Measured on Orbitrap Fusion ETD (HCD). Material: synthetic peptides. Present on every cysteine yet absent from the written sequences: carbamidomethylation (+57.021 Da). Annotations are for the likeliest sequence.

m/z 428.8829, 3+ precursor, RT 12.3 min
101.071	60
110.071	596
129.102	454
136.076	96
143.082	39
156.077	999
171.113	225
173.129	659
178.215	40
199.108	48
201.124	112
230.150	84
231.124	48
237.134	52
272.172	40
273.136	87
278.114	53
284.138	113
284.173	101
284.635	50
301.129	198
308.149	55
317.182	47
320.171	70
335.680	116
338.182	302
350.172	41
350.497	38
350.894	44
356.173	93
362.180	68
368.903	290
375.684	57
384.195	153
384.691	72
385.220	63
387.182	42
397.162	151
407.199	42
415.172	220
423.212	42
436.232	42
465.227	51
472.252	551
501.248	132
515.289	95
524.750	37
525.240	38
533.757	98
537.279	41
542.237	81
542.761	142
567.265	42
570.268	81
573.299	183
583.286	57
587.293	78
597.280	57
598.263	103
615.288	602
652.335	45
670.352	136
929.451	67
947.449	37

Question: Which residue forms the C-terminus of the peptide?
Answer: H, that is, histidine.

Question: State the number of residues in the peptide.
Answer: It contains 11 residues.

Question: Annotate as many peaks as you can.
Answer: {"156.077": "y(1) +H", "284.173": "y(2) +K", "385.220": "y(3) +T", "472.252": "y(4) +S", "573.299": "y(5) +T", "670.352": "y(6) +P", "335.680": "y(6)²⁺", "947.449": "y(8) +YN", "542.761": "y(9)²⁺ +H", "362.180": "y(9)³⁺", "201.124": "b(2) +TV", "338.182": "b(3) +H", "501.248": "b(4) +Y", "615.288": "b(5) +N", "308.149": "b(5)²⁺", "407.199": "b(7)²⁺ +PT", "652.335": "y(6)-H2O", "929.451": "y(8)-H2O", "465.227": "y(8)-H2O²⁺", "533.757": "y(9)-H2O²⁺", "583.286": "y(10)-H2O²⁺", "320.171": "b(3)-H2O", "597.280": "b(5)-H2O", "598.263": "b(5)-NH3", "173.129": "a(2)", "587.293": "a(5)", "423.212": "prec-NH3³⁺", "171.113": "int. PT-CO", "199.108": "int. PT", "230.150": "int. TK", "237.134": "int. VH", "273.136": "int. HY-CO", "278.114": "int. YN", "301.129": "int. HY", "317.182": "int. STK", "387.182": "int. PTST", "415.172": "int. HYN", "515.289": "int. PTSTK", "110.071": "imm H", "136.076": "imm Y"}

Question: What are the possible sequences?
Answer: TVHYNPTSTKH
Probability: 0.99